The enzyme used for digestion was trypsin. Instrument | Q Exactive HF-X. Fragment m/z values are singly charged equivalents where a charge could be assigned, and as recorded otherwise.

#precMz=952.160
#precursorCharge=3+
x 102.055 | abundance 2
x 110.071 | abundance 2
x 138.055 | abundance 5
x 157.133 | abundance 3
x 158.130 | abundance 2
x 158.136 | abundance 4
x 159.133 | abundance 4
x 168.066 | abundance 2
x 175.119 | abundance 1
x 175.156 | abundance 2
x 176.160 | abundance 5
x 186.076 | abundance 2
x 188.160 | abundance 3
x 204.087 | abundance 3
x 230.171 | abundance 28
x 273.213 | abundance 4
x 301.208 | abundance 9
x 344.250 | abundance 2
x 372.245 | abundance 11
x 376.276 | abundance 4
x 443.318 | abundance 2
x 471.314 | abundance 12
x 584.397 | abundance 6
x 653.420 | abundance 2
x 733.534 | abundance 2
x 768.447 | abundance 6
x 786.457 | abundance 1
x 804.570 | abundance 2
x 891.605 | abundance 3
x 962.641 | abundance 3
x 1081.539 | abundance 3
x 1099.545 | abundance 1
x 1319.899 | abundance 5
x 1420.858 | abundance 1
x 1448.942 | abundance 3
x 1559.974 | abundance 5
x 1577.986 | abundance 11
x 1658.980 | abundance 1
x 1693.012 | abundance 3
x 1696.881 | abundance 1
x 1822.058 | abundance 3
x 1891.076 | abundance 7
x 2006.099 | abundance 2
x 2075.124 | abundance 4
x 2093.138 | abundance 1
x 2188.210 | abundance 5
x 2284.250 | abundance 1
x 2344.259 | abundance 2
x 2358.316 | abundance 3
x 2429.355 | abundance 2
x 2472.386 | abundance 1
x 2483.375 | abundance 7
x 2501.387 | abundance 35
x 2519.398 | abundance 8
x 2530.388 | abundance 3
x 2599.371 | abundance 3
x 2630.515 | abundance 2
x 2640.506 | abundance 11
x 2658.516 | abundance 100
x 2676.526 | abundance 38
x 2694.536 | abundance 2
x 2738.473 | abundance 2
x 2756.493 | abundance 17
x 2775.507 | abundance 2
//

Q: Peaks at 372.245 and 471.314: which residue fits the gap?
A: gap=99.069; residue=valine (V); residue mass=99.068

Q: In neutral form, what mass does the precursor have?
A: Applying (m/z − 1.00728) × 3 yields 2853.458 Da.

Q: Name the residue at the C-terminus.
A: The residue is lysine (K).

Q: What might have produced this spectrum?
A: (tmt)-AAVLS(ph)DS(ph)EDEEK(tmt)ASAK(tmt)K(tmt), 0.99

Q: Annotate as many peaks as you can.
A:
* 102.055 = E immonium
* 230.171 = whole tag
* 273.213 = a1
* 301.208 = b1
* 344.250 = a2
* 372.245 = b2
* 376.276 = y1
* 443.318 = a3
* 471.314 = b3
* 584.397 = b4
* 653.420 = b5-H3PO4
* 733.534 = y2
* 768.447 = b6-H3PO4
* 804.570 = y3
* 891.605 = y4
* 962.641 = y5
* 1319.899 = y6
* 1448.942 = y7
* 1559.974 = y8-H2O
* 1577.986 = y8
* 1693.012 = y9
* 1822.058 = y10
* 1891.076 = y11-H3PO4
* 2006.099 = y12-H3PO4

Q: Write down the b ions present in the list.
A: b1, b2, b3 and b4.